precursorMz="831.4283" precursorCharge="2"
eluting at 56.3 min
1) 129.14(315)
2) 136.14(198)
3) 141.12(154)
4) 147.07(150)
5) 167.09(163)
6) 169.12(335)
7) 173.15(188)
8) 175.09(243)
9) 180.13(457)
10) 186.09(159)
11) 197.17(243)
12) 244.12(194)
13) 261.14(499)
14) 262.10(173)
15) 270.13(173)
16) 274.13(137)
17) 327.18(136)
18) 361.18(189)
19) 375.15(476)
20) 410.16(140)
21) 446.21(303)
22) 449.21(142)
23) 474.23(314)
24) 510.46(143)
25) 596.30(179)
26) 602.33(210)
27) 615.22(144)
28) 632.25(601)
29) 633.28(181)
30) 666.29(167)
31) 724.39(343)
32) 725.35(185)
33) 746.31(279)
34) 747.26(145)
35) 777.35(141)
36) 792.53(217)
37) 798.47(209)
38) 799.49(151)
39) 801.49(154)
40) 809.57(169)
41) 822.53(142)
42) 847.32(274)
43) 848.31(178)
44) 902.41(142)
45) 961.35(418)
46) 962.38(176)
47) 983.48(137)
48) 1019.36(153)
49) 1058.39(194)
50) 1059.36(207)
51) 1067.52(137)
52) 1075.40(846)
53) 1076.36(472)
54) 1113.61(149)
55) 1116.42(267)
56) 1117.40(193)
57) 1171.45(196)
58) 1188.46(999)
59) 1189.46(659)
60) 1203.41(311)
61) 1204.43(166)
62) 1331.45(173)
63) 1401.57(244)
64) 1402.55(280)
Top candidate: LM(ox)NVLNNTNPNFVR, probability 99%
Mods: oxidation on M2
Calculated monoisotopic mass: 1660.8355 Da
Precursor error: +3.9 ppm
Matched intensity: 50%
Bond coverage: 10 of 13
Protein's organism: Exaiptasia diaphana
Neutral mass: 1660.842 Da
Residues whose order the peaks leave open: L1-M2, P10-F12
Identified fragments:
1) 129.14(315) = ?
2) 136.14(198) = ?
3) 141.12(154) = ?
4) 147.07(150) = ?
5) 167.09(163) = ?
6) 169.12(335) = ?
7) 173.15(188) = ?
8) 175.09(243) = y1+
9) 180.13(457) = ?
10) 186.09(159) = ?
11) 197.17(243) = ?
12) 244.12(194) = ?
13) 261.14(499) = b2+
14) 262.10(173) = ?
15) 270.13(173) = ?
16) 274.13(137) = y2+
17) 327.18(136) = ?
18) 361.18(189) = ?
19) 375.15(476) = b3+
20) 410.16(140) = ?
21) 446.21(303) = a4+
22) 449.21(142) = ?
23) 474.23(314) = b4+
24) 510.46(143) = ?
25) 596.30(179) = ?
26) 602.33(210) = ?
27) 615.22(144) = y5-NH3+
28) 632.25(601) = y5+
29) 633.28(181) = y5+ 13C
30) 666.29(167) = ?
31) 724.39(343) = ?
32) 725.35(185) = ?
33) 746.31(279) = y6+
34) 747.26(145) = y6+ 13C
35) 777.35(141) = ?
36) 792.53(217) = ?
37) 798.47(209) = ?
38) 799.49(151) = ?
39) 801.49(154) = ?
40) 809.57(169) = ?
41) 822.53(142) = p-H2O++
42) 847.32(274) = y7+
43) 848.31(178) = y7+ 13C
44) 902.41(142) = ?
45) 961.35(418) = y8+
46) 962.38(176) = y8+ 13C
47) 983.48(137) = ?
48) 1019.36(153) = ?
49) 1058.39(194) = y9-NH3+
50) 1059.36(207) = ?
51) 1067.52(137) = ?
52) 1075.40(846) = y9+
53) 1076.36(472) = y9+ 13C
54) 1113.61(149) = ?
55) 1116.42(267) = ?
56) 1117.40(193) = ?
57) 1171.45(196) = y10-NH3+
58) 1188.46(999) = y10+
59) 1189.46(659) = y10+ 13C
60) 1203.41(311) = ?
61) 1204.43(166) = ?
62) 1331.45(173) = ?
63) 1401.57(244) = y12+
64) 1402.55(280) = ?

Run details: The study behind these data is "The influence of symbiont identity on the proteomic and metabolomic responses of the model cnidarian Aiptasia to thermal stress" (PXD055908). Source organism: Exaiptasia diaphana. The sample: material: host tissue fraction (symbionts removed). Cleaved with trypsin. Note that the data were acquired on Orbitrap Fusion Lumos with HCD fragmentation. The fragment scans are low resolution (about ±0.5 m/z).